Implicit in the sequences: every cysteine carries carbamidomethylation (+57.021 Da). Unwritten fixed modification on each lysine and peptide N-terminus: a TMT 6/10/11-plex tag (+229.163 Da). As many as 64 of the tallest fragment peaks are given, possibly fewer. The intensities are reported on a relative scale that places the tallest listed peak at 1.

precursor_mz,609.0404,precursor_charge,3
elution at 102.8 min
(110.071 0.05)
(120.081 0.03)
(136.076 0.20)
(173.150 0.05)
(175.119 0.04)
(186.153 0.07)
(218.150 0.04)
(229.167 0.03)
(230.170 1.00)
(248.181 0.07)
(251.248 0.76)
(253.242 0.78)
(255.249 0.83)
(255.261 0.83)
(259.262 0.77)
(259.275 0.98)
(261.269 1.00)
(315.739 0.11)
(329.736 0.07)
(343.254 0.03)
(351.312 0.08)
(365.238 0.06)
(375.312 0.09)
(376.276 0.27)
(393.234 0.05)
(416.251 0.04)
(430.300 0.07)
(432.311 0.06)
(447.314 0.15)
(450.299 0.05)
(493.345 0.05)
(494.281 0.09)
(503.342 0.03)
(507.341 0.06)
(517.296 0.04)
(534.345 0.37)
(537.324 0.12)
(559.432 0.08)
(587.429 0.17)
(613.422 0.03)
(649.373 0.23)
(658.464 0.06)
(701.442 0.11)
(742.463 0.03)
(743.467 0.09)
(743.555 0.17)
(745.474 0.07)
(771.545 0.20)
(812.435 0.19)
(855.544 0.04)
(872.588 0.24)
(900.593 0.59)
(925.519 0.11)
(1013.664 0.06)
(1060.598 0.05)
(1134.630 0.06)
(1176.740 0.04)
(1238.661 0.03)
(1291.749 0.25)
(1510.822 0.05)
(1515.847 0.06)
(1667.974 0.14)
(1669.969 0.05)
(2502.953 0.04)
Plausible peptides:
  KALELYDSAK (confidence 99%)
Modified residues: only the fixed ones
Formula: C75[13C]12H144N15[15N]3O23
Theoretical neutral mass: 1824.0965 Da
Matched intensity: 31%
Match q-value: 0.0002
Protein: Neutral ceramidase (MGAL_10B062732, A0A8B6BSA5)
Species: Mytilus galloprovincialis
Neutral mass: 1824.099 Da
Residues whose order the peaks leave open: none
Interpreted peaks: 136.076 [imm. Y], 230.170 [intact tag], 329.736 [b2++], 376.276 [y1], 447.314 [y2], 507.341 [b5++], 534.345 [y3], 559.432 [a1], 587.429 [b1], 649.373 [y4], 658.464 [b2], 743.555 [a3], 771.545 [b3], 812.435 [y5], 900.593 [b4], 925.519 [y6], 1176.740 [b6]

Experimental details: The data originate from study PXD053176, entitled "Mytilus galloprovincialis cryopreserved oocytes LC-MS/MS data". The biological material was derived from Mytilus galloprovincialis. Recorded for this sample: material: oocytes; multiplexed conditions: seawater control, DMSO 1.5 M, ethylene glycol 1.5 M, each cryoprotectant with flash freezing or monitored slow freezing; fraction: 6. Protein cleavage by trypsin. Tandem mass spectra were obtained on LTQ Orbitrap Elite.